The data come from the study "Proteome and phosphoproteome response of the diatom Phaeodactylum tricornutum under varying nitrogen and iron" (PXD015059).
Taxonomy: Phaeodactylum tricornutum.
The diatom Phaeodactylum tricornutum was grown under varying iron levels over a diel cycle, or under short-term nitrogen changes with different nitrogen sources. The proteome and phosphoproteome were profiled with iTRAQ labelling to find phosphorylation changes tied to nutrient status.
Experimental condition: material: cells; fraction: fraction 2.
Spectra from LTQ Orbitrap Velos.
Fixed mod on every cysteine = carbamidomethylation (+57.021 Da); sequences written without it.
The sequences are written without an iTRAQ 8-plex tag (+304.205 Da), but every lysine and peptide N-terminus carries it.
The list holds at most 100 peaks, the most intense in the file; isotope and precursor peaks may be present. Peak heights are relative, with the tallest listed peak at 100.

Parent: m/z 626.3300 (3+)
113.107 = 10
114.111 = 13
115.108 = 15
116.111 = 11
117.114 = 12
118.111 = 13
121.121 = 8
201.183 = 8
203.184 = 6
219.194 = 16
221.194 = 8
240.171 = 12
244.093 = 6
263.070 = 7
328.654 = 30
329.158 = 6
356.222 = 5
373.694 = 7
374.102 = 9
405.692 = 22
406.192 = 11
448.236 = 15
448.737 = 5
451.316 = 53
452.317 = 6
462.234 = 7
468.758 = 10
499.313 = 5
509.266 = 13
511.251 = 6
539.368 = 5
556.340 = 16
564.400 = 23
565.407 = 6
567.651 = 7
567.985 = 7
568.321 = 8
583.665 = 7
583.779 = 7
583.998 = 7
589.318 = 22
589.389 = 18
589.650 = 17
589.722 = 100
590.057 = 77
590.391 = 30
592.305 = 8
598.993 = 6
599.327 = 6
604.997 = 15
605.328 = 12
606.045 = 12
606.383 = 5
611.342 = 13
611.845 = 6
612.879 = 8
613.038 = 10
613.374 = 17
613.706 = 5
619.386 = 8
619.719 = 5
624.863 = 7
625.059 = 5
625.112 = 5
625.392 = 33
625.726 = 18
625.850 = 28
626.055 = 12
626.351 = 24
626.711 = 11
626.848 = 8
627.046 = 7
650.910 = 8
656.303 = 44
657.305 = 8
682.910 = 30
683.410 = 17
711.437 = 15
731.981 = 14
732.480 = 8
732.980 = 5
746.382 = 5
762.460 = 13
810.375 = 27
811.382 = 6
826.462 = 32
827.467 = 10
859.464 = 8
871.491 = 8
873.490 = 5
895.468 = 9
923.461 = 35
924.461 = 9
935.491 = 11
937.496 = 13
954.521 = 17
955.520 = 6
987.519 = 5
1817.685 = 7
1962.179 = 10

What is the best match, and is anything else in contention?
GM(ox)M(ox)PGIQDM(ox)LK
Match confidence: near certain, 99%
Alternatives: none

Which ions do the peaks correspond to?
* 451.316 = y1
* 564.400 = y2
* 711.437 = y3
* 356.222 = y3++
* 826.462 = y4
* 954.521 = y5
* 611.342 = y8++
* 509.266 = b2
* 656.303 = b3
* 810.375 = b5
* 923.461 = b6
* 762.460 = y4-CH4SO
* 937.496 = y5-NH3
* 468.758 = y5-H2O++
* 592.305 = b3-CH4SO
* 746.382 = b5-CH4SO
* 859.464 = b6-CH4SO
* 987.519 = b7-CH4SO
* 895.468 = a6
* 604.997 = precursor-CH4SO+++
* 511.251 = int. PGIQD
* 113.107 = reporter
* 114.111 = reporter
* 115.108 = reporter
* 116.111 = reporter
* 117.114 = reporter
* 118.111 = reporter
* 121.121 = reporter
* 452.317 = y1 isotope
* 565.407 = y2 isotope
* 605.328 = precursor-CH4SO+++ isotope
* 611.845 = y8++ isotope
* 657.305 = b3 isotope
* 811.382 = b5 isotope
* 827.467 = y4 isotope
* 924.461 = b6 isotope
* 955.520 = y5 isotope

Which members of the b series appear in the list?
b2, b3, b5 and b6.